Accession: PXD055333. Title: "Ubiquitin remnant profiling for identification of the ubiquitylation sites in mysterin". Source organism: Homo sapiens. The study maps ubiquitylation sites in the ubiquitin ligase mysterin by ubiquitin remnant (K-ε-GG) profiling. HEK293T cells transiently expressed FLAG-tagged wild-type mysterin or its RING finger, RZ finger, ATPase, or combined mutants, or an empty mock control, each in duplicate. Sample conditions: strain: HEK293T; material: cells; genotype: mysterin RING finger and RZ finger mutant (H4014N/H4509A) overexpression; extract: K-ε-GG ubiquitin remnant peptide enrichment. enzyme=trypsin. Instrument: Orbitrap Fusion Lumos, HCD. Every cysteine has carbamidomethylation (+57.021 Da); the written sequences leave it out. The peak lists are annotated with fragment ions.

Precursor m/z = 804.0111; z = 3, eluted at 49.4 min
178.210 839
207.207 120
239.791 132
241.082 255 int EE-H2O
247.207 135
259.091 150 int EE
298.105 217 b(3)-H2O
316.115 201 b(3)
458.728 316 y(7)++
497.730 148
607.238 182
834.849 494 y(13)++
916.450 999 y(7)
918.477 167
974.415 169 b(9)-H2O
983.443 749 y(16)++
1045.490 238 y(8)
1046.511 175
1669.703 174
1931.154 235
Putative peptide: EGEEPTVYSDEEEPK(+114.04)DESAR [0.90]
Modified residues: a diglycine remnant of ubiquitin on K15
Calculated mass: 2409.0092 Da
Mass error: +0.9 ppm
Source protein: Membrane-associated progesterone receptor component 1 (PGRMC1, O00264)
Residues: 173-192
Order not fixed by the main ion series: E1-E3, P5-V7, Y8-E12, P14-R20